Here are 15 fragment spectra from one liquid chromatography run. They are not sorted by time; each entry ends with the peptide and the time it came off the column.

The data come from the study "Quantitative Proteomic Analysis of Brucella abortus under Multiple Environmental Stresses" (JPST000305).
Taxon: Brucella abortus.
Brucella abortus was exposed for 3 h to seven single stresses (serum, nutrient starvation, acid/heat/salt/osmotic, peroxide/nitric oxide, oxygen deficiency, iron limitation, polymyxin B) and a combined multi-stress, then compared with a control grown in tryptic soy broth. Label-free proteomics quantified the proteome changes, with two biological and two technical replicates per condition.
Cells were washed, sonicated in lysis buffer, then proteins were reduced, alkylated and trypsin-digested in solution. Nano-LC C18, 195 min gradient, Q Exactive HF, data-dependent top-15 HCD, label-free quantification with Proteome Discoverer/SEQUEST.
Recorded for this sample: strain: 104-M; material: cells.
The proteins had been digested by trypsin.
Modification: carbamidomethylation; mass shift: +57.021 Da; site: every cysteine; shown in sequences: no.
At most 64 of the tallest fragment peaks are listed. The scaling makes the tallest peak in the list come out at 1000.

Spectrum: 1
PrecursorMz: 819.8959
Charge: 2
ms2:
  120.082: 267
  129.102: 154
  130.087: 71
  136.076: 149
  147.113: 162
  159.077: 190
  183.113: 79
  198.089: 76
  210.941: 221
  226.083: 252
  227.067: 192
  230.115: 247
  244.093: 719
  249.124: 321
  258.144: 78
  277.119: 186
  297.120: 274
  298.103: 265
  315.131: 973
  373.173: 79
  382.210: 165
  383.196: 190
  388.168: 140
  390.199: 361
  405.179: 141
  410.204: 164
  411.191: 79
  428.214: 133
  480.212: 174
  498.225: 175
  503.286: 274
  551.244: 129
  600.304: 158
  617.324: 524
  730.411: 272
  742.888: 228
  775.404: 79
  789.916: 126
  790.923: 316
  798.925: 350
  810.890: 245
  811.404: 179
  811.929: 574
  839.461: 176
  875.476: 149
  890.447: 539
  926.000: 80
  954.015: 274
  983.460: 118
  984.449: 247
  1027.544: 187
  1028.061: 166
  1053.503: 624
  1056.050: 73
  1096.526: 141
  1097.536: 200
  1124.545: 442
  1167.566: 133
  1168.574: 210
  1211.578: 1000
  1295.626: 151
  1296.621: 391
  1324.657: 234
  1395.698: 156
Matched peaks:
129.102: y1-H2O
130.087: y1-NH3
136.076: imm(Y)
147.113: y1
226.083: b2-H2O
227.067: b2-NH3
244.093: b2
258.144: y2-H2O
297.120: b3-H2O
298.103: b3-NH3
315.131: b3
373.173: y3-NH3
388.168: int CIN
390.199: y3
410.204: b4-H2O
411.191: b4-NH3
428.214: b4
498.225: b5-NH3
503.286: y4
600.304: y5-NH3
617.324: y5
730.411: y6
810.890: parent-H2O^2
890.447: y7
1053.503: y8
1124.545: y9
1211.578: y10
1324.657: y11
1395.698: y12
Potential peptides:
- QDALSAYCINLNEK (99%)
Likely interfering peptide: TGAIGAAIQTYAESER [z=2] - b2 159.077, b3 230.115, y9 1096.526, y10 1167.566, y12 1295.626
RT (min): 52.6

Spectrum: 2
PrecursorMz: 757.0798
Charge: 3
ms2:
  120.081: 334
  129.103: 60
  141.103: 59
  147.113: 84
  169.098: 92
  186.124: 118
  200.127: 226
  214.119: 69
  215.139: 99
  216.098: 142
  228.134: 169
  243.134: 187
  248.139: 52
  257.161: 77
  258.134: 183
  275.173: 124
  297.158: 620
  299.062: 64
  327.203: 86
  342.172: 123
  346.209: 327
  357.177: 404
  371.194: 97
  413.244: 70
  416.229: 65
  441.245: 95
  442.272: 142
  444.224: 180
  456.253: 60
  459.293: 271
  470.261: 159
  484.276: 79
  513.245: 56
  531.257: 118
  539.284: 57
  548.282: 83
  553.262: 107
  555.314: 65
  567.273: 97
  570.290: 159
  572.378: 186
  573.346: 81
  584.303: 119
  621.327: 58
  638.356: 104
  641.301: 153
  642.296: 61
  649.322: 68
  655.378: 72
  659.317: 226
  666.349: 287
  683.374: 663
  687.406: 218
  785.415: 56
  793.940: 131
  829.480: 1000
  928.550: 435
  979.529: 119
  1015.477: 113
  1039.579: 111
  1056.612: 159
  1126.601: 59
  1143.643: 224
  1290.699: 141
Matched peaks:
120.081: imm(F)
129.103: y1-H2O
141.103: int PA-CO
147.113: y1
169.098: int PA
186.124: int NV-CO
214.119: int NV
215.139: a2
216.098: int SQ
228.134: int NI
243.134: b2
257.161: y2-H2O
275.173: y2
297.158: int PAQ
327.203: int INV
346.209: y3
357.177: b3
371.194: int AADI
441.245: int NINV
442.272: y4-NH3
444.224: int PAQF
459.293: y4
470.261: b4
531.257: int PAQFS
567.273: b5-NH3
572.378: y5
584.303: b5
638.356: y18^3
655.378: a6
659.317: int PAQFSQ
666.349: b6-NH3
683.374: b6
687.406: y6
785.415: y15-NH3^2
793.940: y15^2
829.480: y8
928.550: y9
979.529: b9
1039.579: y10-NH3
1056.612: y10
1126.601: b10
1143.643: y11
1290.699: y12
Potential peptides:
- LENINVPAQFSQVAADILAQK (99%)
RT (min): 78.6

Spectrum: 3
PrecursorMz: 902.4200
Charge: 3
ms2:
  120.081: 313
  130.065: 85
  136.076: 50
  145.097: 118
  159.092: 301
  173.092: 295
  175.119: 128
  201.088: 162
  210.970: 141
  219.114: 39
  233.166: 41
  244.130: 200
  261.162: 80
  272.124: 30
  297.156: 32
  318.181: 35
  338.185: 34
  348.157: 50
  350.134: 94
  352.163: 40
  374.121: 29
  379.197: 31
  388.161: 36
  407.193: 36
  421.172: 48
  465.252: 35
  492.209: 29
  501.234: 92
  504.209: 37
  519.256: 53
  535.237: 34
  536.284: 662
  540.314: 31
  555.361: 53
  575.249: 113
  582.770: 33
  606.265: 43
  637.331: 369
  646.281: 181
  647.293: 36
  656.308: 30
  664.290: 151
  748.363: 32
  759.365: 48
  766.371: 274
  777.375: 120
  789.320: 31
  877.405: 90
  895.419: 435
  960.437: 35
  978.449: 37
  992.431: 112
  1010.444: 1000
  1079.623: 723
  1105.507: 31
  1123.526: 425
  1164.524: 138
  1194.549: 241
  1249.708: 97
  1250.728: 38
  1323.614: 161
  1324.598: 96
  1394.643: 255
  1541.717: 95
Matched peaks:
120.081: imm(F)
136.076: imm(Y)
145.097: a2
159.092: imm(W)
173.092: b2
175.119: y1
201.088: int AE
219.114: int FA
244.130: b3
272.124: int AEA
338.185: y2
348.157: int FAE
350.134: int AYD
374.121: int DEE
379.197: a4
388.161: int SNW
407.193: b4
421.172: int AAYD
504.209: b5-H2O
519.256: y4-NH3
536.284: y4
575.249: b6-H2O
637.331: y5
646.281: b7-H2O
664.290: b7
748.363: y6-H2O
759.365: b8-H2O
766.371: y6
777.375: b8
877.405: y7-H2O
895.419: y7
960.437: b10-H2O
978.449: b10
992.431: y8-H2O
1010.444: y8
1105.507: y9-H2O
1123.526: y9
1164.524: b11
1194.549: y10
1323.614: y11
1394.643: y12
1541.717: y13
Potential peptides:
- TAAYDAAISNWFAEAIDEETPTYR (99%)
RT (min): 78.2

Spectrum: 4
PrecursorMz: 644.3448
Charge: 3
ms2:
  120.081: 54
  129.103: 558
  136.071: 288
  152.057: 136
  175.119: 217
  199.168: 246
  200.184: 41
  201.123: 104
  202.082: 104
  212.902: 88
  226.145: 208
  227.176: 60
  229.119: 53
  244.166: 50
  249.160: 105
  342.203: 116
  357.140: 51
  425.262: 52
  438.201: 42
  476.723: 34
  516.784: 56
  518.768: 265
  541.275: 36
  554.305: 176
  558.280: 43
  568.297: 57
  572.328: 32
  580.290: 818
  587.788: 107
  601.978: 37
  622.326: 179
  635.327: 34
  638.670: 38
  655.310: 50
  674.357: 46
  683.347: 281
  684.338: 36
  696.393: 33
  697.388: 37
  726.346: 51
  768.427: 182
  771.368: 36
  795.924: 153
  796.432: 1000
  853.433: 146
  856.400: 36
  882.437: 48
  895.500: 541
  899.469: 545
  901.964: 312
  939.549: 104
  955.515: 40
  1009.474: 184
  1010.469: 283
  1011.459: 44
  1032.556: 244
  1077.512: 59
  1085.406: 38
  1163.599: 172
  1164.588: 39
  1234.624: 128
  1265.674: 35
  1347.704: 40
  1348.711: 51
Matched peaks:
175.119: y1
342.203: int VIE
357.140: int PDGS
425.262: y3
516.784: y8^2
518.768: b10^2
554.305: y4
568.297: b11^2
638.670: parent-NH3^3
674.357: y11^2
683.347: y5
697.388: b7
768.427: b8
795.924: y14^2
796.432: y6
853.433: y15^2
882.437: b9-NH3
895.500: y7
899.469: b9
901.964: y16^2
1032.556: y8
1163.599: y9
1234.624: y10
Potential peptides:
- KPDGSVLAMHVIEEIHR (99%)
RT (min): 54.9

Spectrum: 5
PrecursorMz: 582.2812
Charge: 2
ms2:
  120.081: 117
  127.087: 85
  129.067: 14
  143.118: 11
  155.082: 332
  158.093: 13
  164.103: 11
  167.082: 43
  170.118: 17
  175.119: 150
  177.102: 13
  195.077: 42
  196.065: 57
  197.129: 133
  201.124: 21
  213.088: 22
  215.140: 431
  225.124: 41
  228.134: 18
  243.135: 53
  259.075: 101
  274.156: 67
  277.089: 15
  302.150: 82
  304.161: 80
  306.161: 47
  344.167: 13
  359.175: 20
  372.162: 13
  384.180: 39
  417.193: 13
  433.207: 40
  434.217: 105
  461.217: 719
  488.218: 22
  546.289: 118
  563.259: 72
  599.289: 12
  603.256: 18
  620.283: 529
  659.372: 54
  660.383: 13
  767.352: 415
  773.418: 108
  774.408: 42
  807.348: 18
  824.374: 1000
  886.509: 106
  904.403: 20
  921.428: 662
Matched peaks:
120.081: imm(F)
127.087: int PG-CO
155.082: int PG
158.093: y1-NH3
175.119: y1
215.140: a2
225.124: b2-H2O
243.135: b2
302.150: int PGF
306.161: y2
359.175: int PGFG
384.180: y6^2
417.193: y3-NH3
434.217: y3
461.217: y8^2
488.218: int PGFGE
563.259: y4
603.256: y5-NH3
620.283: y5
767.352: y6
807.348: y7-NH3
824.374: y7
904.403: y8-NH3
921.428: y8
Potential peptides:
- ELPGFGEQMR (99%)
RT (min): 46.3

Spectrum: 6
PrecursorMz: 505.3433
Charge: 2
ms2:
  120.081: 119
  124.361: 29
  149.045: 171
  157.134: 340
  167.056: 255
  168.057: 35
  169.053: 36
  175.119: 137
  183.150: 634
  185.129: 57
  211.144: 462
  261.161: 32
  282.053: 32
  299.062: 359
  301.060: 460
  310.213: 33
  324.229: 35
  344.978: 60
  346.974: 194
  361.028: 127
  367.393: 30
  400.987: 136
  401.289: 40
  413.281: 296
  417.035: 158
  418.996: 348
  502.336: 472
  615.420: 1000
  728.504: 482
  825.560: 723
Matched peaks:
157.134: a2
175.119: y1
183.150: int IP-CO
185.129: b2
211.144: int IP
324.229: int IPL
401.289: y3
413.281: y7^2
502.336: y4
615.420: y5
728.504: y6
825.560: y7
Potential peptides:
- AIPLITLLR (99%)
RT (min): 70.8

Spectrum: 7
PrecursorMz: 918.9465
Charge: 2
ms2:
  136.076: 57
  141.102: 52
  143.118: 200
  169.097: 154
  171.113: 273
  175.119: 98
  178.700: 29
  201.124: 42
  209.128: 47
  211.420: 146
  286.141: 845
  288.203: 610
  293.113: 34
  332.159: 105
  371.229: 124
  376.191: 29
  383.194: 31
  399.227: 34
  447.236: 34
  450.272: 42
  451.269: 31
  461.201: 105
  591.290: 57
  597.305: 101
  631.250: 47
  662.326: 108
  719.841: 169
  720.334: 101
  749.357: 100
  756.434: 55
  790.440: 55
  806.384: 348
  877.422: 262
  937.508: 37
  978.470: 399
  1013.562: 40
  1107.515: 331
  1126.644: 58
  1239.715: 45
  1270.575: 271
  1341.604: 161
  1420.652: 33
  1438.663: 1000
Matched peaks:
136.076: imm(Y)
141.102: int PA-CO
143.118: a2
169.097: int PA
171.113: b2
175.119: y1
286.141: b3
288.203: y2
293.113: int YE
332.159: int PAY
371.229: a4
399.227: b4
461.201: int PAYE
591.290: y5
662.326: y6
719.841: y14^2
749.357: y7
806.384: y8
877.422: y9
978.470: y10
1107.515: y11
1270.575: y12
1341.604: y13
1420.652: y14-H2O
1438.663: y14
Potential peptides:
- GLDLPAYETAGSAGMDLR (99%)
RT (min): 58.5

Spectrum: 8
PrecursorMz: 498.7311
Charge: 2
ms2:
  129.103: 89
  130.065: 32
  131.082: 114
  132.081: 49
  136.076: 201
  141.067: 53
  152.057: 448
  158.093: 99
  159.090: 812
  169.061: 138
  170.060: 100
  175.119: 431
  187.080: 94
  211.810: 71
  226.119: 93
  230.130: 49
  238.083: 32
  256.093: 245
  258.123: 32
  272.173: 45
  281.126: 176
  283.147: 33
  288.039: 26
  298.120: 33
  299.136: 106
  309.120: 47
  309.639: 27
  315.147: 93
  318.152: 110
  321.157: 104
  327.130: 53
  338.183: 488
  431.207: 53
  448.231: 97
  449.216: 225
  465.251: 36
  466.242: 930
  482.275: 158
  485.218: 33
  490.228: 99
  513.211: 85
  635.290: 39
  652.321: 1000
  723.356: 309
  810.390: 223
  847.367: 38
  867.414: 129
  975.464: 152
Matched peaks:
136.076: imm(Y)
158.093: y1-NH3
159.090: imm(W)
169.061: b2-H2O
175.119: y1
230.130: int AW-CO
256.093: b3-H2O
258.123: int AW
315.147: int WQ
318.152: y4-NH3^2
321.157: y2-NH3
327.130: b4-H2O
338.183: y2
448.231: y3-H2O
449.216: y3-NH3
466.242: y3
513.211: b5-H2O
635.290: y4-NH3
652.321: y4
723.356: y5
810.390: y6
867.414: y7
Potential peptides:
- EGSAWQYR (99%)
RT (min): 30.9

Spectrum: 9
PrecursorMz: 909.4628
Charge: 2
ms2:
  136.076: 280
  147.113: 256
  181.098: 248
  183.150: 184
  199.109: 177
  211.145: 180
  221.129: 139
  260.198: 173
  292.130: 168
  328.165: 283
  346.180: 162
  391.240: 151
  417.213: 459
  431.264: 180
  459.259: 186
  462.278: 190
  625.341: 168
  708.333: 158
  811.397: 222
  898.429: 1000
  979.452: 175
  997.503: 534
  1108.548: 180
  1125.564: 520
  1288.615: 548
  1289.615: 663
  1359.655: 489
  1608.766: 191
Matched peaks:
136.076: imm(Y)
147.113: y1
181.098: int PT-H2O
183.150: a2
199.109: int PT
211.145: b2
260.198: y2
292.130: int YQ
328.165: int PTF-H2O
346.180: int PTF
391.240: y3
417.213: int PTFA
431.264: a4
459.259: b4
462.278: y4
625.341: y5
708.333: int PTFAYQ
811.397: y7
898.429: y8
997.503: y9
1108.548: y10-NH3
1125.564: y10
1288.615: y11
1289.615: y11 isotope
1359.655: y12
Potential peptides:
- LPTFAYQVSGEYAMIK (99%)
RT (min): 64.4

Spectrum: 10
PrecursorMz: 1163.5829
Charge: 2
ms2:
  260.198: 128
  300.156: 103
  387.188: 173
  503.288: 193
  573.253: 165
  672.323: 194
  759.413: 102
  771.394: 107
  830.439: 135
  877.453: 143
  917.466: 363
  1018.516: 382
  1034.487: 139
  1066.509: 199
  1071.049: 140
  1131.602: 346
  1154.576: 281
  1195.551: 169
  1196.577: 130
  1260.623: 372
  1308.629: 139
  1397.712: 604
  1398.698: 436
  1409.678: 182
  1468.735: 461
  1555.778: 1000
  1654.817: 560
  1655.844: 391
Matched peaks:
260.198: y2
300.156: b3
387.188: b4
503.288: y4
573.253: b6
672.323: b7
759.413: y6
771.394: b8
830.439: y7
877.453: y16^2
917.466: y8
1018.516: y9
1066.509: b11
1131.602: y10
1154.576: parent-H2O^2
1195.551: b12
1260.623: y11
1308.629: b13
1397.712: y12
1409.678: b14
1468.735: y13
1555.778: y14
1654.817: y15
Potential peptides:
- GEISADVVSAHELTSAQQNELK (99%)
RT (min): 47.5

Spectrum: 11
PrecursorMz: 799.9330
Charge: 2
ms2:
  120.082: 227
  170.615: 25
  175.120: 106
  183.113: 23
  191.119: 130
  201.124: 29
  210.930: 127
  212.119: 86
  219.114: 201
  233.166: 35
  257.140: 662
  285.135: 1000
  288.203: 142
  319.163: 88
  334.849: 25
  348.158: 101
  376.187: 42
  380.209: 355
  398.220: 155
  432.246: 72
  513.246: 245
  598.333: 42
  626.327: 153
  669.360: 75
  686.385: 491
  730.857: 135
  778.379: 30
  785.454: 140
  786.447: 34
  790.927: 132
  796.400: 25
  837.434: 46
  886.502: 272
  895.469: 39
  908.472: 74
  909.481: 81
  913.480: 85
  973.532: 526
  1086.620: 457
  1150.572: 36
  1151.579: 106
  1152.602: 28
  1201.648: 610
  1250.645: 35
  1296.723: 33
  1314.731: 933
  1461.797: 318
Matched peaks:
120.082: imm(F)
175.120: y1
183.113: int LS-H2O
201.124: int LS
257.140: a2
285.135: b2
288.203: y2
376.187: int FID
380.209: b3-H2O
398.220: b3
513.246: b4
598.333: a5
626.327: b5
669.360: y6-NH3
686.385: y6
785.454: y7
790.927: parent-H2O^2
796.400: b7-H2O
886.502: y8
895.469: b8-H2O
913.480: b8
973.532: y9
1086.620: y10
1201.648: y11
1296.723: y12-H2O
1314.731: y12
1461.797: y13
Potential peptides:
- HFIDLSTVPATELR (99%)
Likely interfering peptide: FAEVNQAYEIIGDK [z=2] - b2 219.114, y3 319.163, b3 348.158, y4 432.246, y7 837.434, y8 908.472, y10 1150.572
RT (min): 54.9

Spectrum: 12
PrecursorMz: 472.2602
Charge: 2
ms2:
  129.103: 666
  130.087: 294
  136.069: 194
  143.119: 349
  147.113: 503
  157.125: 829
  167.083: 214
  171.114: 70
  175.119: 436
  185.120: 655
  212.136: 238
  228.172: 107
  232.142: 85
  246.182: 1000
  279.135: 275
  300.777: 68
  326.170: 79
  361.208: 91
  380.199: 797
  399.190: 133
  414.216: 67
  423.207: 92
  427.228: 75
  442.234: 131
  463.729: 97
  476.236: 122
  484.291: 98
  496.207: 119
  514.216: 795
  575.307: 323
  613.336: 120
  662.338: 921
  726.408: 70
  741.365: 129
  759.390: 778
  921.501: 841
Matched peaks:
129.103: y1-H2O
130.087: y1-NH3
147.113: y1
228.172: y2-H2O
246.182: y2
361.208: y3
380.199: y7^2
399.190: int PSVD
476.236: y4
514.216: int PSVDD
575.307: y5
662.338: y6
759.390: y7
Potential peptides:
- LAPSVDDVK (99%)
RT (min): 27.7

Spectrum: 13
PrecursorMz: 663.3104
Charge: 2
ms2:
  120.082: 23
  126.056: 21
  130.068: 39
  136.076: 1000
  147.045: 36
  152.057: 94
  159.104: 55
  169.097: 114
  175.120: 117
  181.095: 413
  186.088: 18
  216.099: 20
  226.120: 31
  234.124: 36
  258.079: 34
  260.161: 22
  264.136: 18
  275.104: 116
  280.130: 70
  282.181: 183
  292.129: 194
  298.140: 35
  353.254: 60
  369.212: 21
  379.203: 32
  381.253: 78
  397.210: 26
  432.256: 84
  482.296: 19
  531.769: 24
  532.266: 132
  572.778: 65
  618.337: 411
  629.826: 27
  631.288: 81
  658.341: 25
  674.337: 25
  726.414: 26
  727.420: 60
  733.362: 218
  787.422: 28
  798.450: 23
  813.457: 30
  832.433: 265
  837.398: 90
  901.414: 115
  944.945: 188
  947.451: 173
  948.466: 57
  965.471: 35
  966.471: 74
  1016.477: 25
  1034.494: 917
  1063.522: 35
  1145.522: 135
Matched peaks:
136.076: imm(Y)
175.120: y1
216.099: int QS
264.136: a2
275.104: b2-NH3
292.129: b2
432.256: y4
572.778: y10-H2O^2
618.337: y5
733.362: y6
832.433: y7
947.451: y8
1016.477: y9-H2O
1034.494: y9
1145.522: y10-NH3
Potential peptides:
- YQSDVDWSAVR (99%)
RT (min): 44.0

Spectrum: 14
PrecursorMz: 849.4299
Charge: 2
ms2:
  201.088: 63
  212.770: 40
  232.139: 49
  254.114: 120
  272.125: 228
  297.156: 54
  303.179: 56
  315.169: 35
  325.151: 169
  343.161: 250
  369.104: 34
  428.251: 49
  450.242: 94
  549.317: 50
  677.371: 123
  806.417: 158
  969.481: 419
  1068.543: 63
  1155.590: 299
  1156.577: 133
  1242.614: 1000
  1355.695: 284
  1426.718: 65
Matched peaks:
201.088: b2
232.139: y2
254.114: b3-H2O
272.125: b3
303.179: y3
315.169: a4
325.151: b4-H2O
343.161: b4
450.242: y4
549.317: y5
677.371: y6
806.417: y7
969.481: y8
1068.543: y9
1155.590: y10
1242.614: y11
1355.695: y12
1426.718: y13
Potential peptides:
- EAAAISSVYEQVFAGR (99%)
RT (min): 66.2

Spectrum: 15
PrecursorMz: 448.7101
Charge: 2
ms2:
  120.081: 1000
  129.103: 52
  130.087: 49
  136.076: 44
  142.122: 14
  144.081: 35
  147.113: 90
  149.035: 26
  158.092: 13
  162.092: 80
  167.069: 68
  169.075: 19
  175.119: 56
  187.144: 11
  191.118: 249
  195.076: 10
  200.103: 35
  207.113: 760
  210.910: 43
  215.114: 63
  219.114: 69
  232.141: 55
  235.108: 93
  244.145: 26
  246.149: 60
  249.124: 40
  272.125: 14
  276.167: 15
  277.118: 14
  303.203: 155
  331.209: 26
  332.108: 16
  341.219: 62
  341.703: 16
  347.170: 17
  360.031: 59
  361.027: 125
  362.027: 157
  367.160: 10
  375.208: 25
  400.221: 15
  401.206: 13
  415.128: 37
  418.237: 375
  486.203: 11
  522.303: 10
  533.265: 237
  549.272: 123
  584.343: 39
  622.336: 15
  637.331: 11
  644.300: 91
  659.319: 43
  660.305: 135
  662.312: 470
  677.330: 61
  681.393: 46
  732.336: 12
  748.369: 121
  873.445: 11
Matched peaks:
120.081: imm(F)
158.092: y1-NH3
175.119: y1
207.113: a2
215.114: y2-NH3
232.141: y2
235.108: b2
249.124: int FE-CO
277.118: int FE
331.209: y3
332.108: int EDS
418.237: y4
533.265: y5
644.300: y6-H2O
662.312: y6
Potential peptides:
- SFEDSVGR (99%)
RT (min): 25.4